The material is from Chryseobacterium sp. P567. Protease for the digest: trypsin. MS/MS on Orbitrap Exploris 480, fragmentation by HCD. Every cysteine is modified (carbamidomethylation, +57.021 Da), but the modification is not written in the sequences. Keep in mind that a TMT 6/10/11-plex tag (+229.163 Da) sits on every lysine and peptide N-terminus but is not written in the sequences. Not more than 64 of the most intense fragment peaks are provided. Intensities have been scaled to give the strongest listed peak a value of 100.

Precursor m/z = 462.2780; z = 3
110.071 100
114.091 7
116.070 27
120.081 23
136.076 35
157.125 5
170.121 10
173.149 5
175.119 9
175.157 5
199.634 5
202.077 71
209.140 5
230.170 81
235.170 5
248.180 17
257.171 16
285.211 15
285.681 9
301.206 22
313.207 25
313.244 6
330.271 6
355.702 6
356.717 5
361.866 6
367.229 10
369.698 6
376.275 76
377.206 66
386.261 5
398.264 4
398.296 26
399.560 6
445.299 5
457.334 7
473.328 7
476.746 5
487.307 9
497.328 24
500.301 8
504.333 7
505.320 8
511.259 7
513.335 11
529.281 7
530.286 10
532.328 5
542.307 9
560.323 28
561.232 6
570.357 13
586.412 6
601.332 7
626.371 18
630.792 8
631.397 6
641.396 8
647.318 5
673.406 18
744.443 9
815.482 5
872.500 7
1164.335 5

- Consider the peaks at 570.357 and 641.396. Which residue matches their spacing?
  Spacing 71.039 -> alanine (A), residue mass 71.037.

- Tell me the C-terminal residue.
  That is lysine (K).

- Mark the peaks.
  376.28 = y1 +K | 513.34 = y2 +H | 257.17 = y2²⁺ | 570.36 = y3 +G | 285.68 = y3²⁺ | 641.40 = y4 +A | 356.72 = y5²⁺ +A | 386.26 = b2 +GV | 560.32 = b4 +SS | 673.41 = b5 +L | 744.44 = b6 +A | 815.48 = b7 +A | 872.50 = b8 +G | 542.31 = b4-H2O | 445.30 = a3 | 532.33 = a4 | 110.07 = Imm-H | 230.17 = tag ion

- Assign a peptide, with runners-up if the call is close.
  {"GVSSLAAGHK": "good, 90%"}

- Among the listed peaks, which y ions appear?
  y1, y2, y3, y4 and y5.

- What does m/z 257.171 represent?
  Identity of m/z 257.171: y2²⁺ - the last 2 residues (HK), charge 2+.